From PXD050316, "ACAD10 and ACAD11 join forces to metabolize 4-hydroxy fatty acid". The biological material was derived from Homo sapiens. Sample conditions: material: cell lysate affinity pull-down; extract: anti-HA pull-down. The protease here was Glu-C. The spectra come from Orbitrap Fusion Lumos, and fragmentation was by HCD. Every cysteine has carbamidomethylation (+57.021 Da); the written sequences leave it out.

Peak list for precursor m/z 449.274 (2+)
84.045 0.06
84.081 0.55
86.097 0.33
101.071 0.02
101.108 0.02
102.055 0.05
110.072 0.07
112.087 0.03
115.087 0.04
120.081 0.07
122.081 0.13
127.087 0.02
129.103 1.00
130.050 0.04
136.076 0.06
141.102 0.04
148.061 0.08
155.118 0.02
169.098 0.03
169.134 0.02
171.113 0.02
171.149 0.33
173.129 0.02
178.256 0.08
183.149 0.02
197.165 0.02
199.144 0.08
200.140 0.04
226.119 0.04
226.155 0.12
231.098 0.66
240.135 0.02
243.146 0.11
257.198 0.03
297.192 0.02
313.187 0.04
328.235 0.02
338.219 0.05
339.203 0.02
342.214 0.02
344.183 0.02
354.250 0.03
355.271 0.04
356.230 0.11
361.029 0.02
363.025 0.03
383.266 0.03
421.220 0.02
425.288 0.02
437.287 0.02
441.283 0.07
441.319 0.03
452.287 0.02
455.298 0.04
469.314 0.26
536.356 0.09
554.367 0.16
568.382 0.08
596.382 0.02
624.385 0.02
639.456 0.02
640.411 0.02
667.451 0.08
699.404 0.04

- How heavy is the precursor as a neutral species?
  896.533 Da, the result of (m/z minus 1.00728) times 2.

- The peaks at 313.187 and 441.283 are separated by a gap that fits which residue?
  The step is 128.096; lysine (K) has residue mass 128.095 and matches it.

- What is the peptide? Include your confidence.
  VVNKLIPD
Probability correct: 0.98

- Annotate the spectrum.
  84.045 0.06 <unknown>
84.081 0.55 <K-NH3 immonium>
86.097 0.33 <L/I immonium>
101.071 0.02 <unknown>
101.108 0.02 <K immonium>
102.055 0.05 <unknown>
110.072 0.07 <unknown>
112.087 0.03 <unknown>
115.087 0.04 <unknown>
120.081 0.07 <unknown>
122.081 0.13 <unknown>
127.087 0.02 <unknown>
129.103 1.00 <unknown>
130.050 0.04 <unknown>
136.076 0.06 <unknown>
141.102 0.04 <unknown>
148.061 0.08 <unknown>
155.118 0.02 <unknown>
169.098 0.03 <unknown>
169.134 0.02 <unknown>
171.113 0.02 <unknown>
171.149 0.33 <a2+>
173.129 0.02 <unknown>
178.256 0.08 <unknown>
183.149 0.02 <unknown>
197.165 0.02 <unknown>
199.144 0.08 <b2+>
200.140 0.04 <unknown>
226.119 0.04 <unknown>
226.155 0.12 <unknown>
231.098 0.66 <y2+>
240.135 0.02 <unknown>
243.146 0.11 <unknown>
257.198 0.03 <unknown>
297.192 0.02 <unknown>
313.187 0.04 <b3+>
328.235 0.02 <unknown>
338.219 0.05 <unknown>
339.203 0.02 <unknown>
342.214 0.02 <int(VNK)>
344.183 0.02 <y3+>
354.250 0.03 <unknown>
355.271 0.04 <int(KLI)>
356.230 0.11 <int(NKL)>
361.029 0.02 <unknown>
363.025 0.03 <unknown>
383.266 0.03 <unknown>
421.220 0.02 <unknown>
425.288 0.02 <unknown>
437.287 0.02 <unknown>
441.283 0.07 <b4+>
441.319 0.03 <unknown>
452.287 0.02 <unknown>
455.298 0.04 <int(VNKL)>
469.314 0.26 <int(NKLI)>
536.356 0.09 <b5-H2O+>
554.367 0.16 <b5+>
568.382 0.08 <unknown>
596.382 0.02 <unknown>
624.385 0.02 <unknown>
639.456 0.02 <a6+>
640.411 0.02 <unknown>
667.451 0.08 <b6+>
699.404 0.04 <y6+>

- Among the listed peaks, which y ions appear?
  y2, y3 and y6.

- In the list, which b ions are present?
  b2, b3, b4, b5 and b6.

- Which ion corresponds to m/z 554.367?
  m/z 554.367: b5+, the first 5 residues (VVNKL), charge 1+.

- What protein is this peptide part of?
  Small ribosomal subunit protein eS1 (RPS3A, P61247), residues 184 to 191.